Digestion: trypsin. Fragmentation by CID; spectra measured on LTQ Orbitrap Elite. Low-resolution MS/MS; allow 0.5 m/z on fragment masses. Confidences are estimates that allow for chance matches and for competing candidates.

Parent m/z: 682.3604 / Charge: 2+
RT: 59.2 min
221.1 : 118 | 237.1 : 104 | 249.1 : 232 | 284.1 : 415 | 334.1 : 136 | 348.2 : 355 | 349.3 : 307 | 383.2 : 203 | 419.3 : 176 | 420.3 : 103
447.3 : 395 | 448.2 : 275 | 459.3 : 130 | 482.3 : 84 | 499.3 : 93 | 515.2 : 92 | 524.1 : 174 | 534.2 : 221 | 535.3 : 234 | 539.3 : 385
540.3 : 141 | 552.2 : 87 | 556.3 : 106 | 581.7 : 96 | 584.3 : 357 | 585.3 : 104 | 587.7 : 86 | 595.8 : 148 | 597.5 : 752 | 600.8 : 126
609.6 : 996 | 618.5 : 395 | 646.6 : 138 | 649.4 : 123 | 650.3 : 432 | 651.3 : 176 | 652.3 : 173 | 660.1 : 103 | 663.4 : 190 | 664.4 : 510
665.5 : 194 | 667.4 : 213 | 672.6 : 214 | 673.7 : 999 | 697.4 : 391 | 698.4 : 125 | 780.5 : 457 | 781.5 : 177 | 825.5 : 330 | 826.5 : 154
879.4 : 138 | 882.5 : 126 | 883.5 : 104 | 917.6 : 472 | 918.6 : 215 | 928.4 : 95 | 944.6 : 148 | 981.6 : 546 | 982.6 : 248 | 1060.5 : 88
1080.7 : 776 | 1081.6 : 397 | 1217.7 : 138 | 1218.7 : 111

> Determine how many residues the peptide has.
Residues: 12.

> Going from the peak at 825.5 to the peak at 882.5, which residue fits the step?
The distance between the peaks is 57.0, which fits the residue mass of glycine (G), 57.0.

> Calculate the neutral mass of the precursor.
Result 1362.706 Da; calc: (m/z − 1.00728) × 2.

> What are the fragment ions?
284.1 y_2, 383.2 y_3, 482.3 y_4, 539.3 y_5, 667.4 y_6, 334.1 y_6(2+), 780.5 y_7, 917.6 y_8, 459.3 y_8(2+), 524.1 y_9(2+), 597.5 y_10(2+), 447.3 b_4, 584.3 b_5, 697.4 b_6, 825.5 b_7, 882.5 b_8, 981.6 b_9, 1080.7 b_10, 1217.7 b_11, 609.6 b_11(2+), 649.4 y_6-H2O, 419.3 a_4, 556.3 a_5, 673.7 p-H2O(2+), 540.3 y_5 iso1, 585.3 b_5 iso1, 698.4 b_6 iso1, 781.5 y_7 iso1, 826.5 b_7 iso1, 918.6 y_8 iso1, 982.6 b_9 iso1, 1081.6 b_10 iso1, 1218.7 b_11 iso1

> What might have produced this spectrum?
AVFEHIQGVVHQ
Match confidence: confident, 99%

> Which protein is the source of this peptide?
Threonine synthase (HNR31_002422, A0A7V9Z7T0), residues 343 to 354.

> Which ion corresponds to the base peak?
That's p-H2O(2+) at m/z 673.7, in other words the whole peptide after loss of water.